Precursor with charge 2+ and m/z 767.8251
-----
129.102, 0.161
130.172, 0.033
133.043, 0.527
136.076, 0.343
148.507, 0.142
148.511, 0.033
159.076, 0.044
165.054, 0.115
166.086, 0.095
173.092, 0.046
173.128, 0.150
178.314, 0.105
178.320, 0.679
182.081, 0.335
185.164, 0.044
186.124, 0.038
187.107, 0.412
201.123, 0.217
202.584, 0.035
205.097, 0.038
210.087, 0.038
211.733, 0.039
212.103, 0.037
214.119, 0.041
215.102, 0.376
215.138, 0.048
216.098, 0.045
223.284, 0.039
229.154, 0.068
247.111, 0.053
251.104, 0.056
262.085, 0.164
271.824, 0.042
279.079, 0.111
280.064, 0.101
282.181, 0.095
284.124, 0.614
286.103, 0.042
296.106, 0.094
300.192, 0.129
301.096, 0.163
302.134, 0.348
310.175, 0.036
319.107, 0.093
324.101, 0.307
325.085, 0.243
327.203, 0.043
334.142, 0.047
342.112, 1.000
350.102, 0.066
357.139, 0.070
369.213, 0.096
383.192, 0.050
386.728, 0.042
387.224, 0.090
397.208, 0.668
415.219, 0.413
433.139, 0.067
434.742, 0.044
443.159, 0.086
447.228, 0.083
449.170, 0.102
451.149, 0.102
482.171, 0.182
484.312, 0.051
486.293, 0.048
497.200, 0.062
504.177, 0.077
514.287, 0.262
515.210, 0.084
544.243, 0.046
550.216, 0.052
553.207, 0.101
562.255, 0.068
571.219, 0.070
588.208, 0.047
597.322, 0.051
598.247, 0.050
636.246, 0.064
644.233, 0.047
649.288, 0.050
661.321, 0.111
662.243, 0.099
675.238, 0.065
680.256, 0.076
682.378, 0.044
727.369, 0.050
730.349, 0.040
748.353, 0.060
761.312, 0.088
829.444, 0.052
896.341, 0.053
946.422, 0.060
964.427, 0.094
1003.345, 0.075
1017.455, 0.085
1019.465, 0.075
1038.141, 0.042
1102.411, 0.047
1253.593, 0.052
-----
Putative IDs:
#1 N(+0.98)VSLVM(+15.99)SDTAGTC(+57.02)Y (firm)
PTMs: deamidation on N1, oxidation on M6 and carbamidomethylation on C13; Chemical formula: C62H99N15O26S2; Theoretical neutral mass: 1533.6327 Da; Error: +1.9 ppm; Matched intensity: 65%; Cleavages seen: 10 of 13; From protein: Immunoglobulin mu heavy chain (P0DOX6); Protein positions: 563-576; Species: Homo sapiens; Order taken from the database: N1-V2, D8-T9, A10-G11
Fragment matches: immonium C(cam) (133.04), immonium Y (136.08), internal-GT (159.08), internal-TA (173.09), internal-SL-CO (173.13), y1 (182.08), a2 (187.11), internal-SL (201.12), b2 (215.10), internal-VM(+15.99) (247.11), internal-TC(+57.02) (262.09), internal-VSL-H2O (282.18), b3-H2O (284.12), internal-VSL (300.19), internal-GTC(+57.02)-H2O (301.10), b3 (302.13), internal-GTC(+57.02) (319.11), y2-H2O (324.10), internal-VM(+15.99)S (334.14), y2 (342.11), internal-M(+15.99)SD (350.10), a4 (387.22), b4-H2O (397.21), b4 (415.22), y3 (443.16), internal-SLVM(+15.99) (447.23), internal-VM(+15.99)SD (449.17), internal-M(+15.99)SDT (451.15), y4-H2O (482.17), a5 (486.29), b5 (514.29), y5-H2O (553.21), y5 (571.22), b6-CH4SO (597.32), b6 (661.32), b7-H2O (730.35), b7 (748.35), b9-H2O (946.42), b9 (964.43), y9-H2O (1003.35), b10-H2O (1017.46), y10-H2O (1102.41)

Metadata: Species of origin: Homo sapiens. The proteins were cleaved with chymotrypsin. How were the ions fragmented? By HCD.